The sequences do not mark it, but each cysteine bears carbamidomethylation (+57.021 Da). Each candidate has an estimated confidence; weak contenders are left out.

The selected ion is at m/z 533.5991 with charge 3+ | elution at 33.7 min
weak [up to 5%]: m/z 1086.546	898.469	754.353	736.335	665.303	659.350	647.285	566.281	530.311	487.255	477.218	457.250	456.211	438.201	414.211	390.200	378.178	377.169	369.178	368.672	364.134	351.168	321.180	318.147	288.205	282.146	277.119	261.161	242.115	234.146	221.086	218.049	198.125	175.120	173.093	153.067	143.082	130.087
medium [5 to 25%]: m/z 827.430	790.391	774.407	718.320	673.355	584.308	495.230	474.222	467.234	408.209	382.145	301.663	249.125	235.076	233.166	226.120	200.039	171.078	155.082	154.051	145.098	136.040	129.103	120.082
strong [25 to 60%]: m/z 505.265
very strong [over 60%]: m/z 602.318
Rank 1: SM[Oxidation]FLSTAATAPPSSSK [99%]
Chemical formula: C68H111N17O25S
Mass error: +6.1 ppm
Explained intensity: 73%
Cleavages seen: 11 of 15
Protein match: Serine/threonine-protein kinase PAK 6 (PAK6, Q9NQU5)
Position in protein: 263-278
Order taken from the database: S1-M2, S5-A7, S15-K16
Marked peaks: 234.15 (y2) | 321.18 (y3) | 408.21 (y4) | 505.27 (y5) | 602.32 (y6) | 301.66 (y6²⁺) | 673.36 (y7) | 774.41 (y8) | 235.08 (b2) | 382.15 (b3) | 495.23 (b4) | 754.35 (b7) | 129.10 (y1-H2O) | 130.09 (y1-NH3) | 390.20 (y4-H2O) | 487.26 (y5-H2O) | 584.31 (y6-H2O) | 827.43 (y9-H2O) | 898.47 (y10-H2O) | 1086.55 (y12-H2O) | 171.08 (b2-CH4SO) | 318.15 (b3-CH4SO) | 364.13 (b3-H2O) | 477.22 (b4-H2O) | 665.30 (b6-H2O) | 736.34 (b7-H2O) | 467.23 (a4) | 143.08 (int(AA)) | 145.10 (int(TA-CO)) | 155.08 (int(TA-H2O)) | 173.09 (int(TA)) | 233.17 (int(FL-CO)) | 261.16 (int(FL)) | 282.15 (int(PPS)) | 369.18 (int(PPSS)) | 456.21 (int(PPSSS)) | 120.08 (immonium F)

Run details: The sample derives from Homo sapiens. For digestion, trypsin was used. Method used for fragmentation: HCD.